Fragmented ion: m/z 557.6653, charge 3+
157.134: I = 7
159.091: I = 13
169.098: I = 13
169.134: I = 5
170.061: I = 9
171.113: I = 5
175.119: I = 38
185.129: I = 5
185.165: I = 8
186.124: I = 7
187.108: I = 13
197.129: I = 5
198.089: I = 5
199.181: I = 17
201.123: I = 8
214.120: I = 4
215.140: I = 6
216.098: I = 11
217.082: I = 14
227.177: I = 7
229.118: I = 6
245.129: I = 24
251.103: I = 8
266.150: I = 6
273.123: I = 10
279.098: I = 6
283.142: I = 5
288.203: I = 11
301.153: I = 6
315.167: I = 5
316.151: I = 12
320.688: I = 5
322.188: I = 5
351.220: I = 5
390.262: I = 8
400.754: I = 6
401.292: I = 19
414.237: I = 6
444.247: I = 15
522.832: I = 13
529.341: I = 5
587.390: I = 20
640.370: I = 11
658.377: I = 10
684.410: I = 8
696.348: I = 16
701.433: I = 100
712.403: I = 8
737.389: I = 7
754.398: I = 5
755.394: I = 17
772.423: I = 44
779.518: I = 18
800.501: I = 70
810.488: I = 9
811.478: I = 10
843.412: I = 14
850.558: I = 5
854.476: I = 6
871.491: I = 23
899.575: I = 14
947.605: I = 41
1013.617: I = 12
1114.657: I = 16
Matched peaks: y1 at 175.12, y2 at 288.20, y3 at 401.29, y4 at 587.39, y5 at 701.43, y5^2 at 351.22, y6 at 800.50, y6^2 at 400.75, y7 at 899.58, y8 at 1013.62, y9 at 1114.66, b4 at 444.25, b6 at 658.38, b7 at 772.42, b8 at 871.49, y5-17 at 684.41, b6-18 at 640.37, b6-18^2 at 320.69, b7-17 at 755.39, int(NV-28) at 186.12, int(IT-18) at 197.13, int(TN-18) at 198.09, int(LI-28) at 199.18, int(EV-28) at 201.12, int(NV) at 214.12, int(IT) at 215.14, int(TN) at 216.10, int(SE) at 217.08, int(LI) at 227.18, int(EV) at 229.12, int(NK[+58.0055]) at 301.15, int(TNV) at 315.17, int(SEV) at 316.15, int(NK[+58.0055]L) at 414.24
Proposed sequence: KSEVITNVVNK[+58.0055]LIR 75%
Measured neutral mass: 1669.974 Da

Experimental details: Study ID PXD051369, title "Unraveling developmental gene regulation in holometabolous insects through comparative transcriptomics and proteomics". Species of origin: Bombyx mori. Conditions of this sample: material: whole animal; time: egg, freshly laid (white); stage: egg. Peptides were produced with trypsin as the protease. Mass spectrometer Orbitrap Exploris 480, fragmentation HCD.